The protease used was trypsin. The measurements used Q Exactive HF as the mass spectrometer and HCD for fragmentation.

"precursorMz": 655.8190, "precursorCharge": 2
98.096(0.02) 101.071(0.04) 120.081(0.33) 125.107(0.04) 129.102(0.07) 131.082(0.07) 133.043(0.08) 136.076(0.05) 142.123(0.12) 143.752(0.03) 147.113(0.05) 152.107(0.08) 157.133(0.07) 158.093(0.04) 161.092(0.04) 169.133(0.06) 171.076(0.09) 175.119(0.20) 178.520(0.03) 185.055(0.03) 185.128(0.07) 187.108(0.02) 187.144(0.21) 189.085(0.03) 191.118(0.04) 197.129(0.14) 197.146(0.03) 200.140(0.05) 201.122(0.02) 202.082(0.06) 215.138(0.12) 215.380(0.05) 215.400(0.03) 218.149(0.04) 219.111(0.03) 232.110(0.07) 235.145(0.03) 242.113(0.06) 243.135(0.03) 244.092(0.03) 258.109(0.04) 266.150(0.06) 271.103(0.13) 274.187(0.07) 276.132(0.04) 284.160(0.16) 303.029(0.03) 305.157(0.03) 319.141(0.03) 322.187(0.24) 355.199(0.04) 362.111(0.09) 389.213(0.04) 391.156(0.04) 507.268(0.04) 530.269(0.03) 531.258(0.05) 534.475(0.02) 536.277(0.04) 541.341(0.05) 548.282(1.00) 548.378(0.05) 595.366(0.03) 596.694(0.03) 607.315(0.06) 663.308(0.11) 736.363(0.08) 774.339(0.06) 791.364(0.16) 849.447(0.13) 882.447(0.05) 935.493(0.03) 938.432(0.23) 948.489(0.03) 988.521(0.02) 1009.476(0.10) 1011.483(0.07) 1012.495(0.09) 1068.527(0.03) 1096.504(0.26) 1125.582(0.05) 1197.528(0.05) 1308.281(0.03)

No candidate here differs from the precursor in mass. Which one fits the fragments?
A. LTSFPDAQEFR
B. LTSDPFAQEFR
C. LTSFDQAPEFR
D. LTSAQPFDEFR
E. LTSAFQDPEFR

E, peptide LTSAFQDPEFR. The matched b and y ions number 5 for A, 5 for B, 6 for C, 6 for D and 9 for E.

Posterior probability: 0.90
Annotation: 101.071 [Q immonium]; 120.081 [F immonium]; 158.093 [y1-NH3]; 161.092 [int(TS-CO)]; 171.076 [int(TS-H2O)]; 175.119 [y1]; 187.144 [a2]; 189.085 [int(TS)]; 191.118 [int(AF-CO)]; 197.129 [b2-H2O]; 215.138 [b2]; 219.111 [int(AF)]; 244.092 [int(QD)]; 276.132 [int(FQ)]; 284.160 [b3-H2O]; 305.157 [y2-NH3]; 322.187 [y2]; 355.199 [b4-H2O]; 530.269 [y4-H2O]; 531.258 [y4-NH3]; 548.282 [y4]; 663.308 [y5]; 774.339 [y6-NH3]; 791.364 [y6]; 938.432 [y7]; 1009.476 [y8]; 1096.504 [y9]
Further peaks fit a co-eluting peptide: SNC[+57.0215]VLEAFGNAK (2+, m/z 655.31): 147.113 [y1]; 202.082 [b2]; 218.149 [y2]; 362.111 [b3]; 389.213 [y4]; 607.315 [y6]; 736.363 [y7]; 849.447 [y8]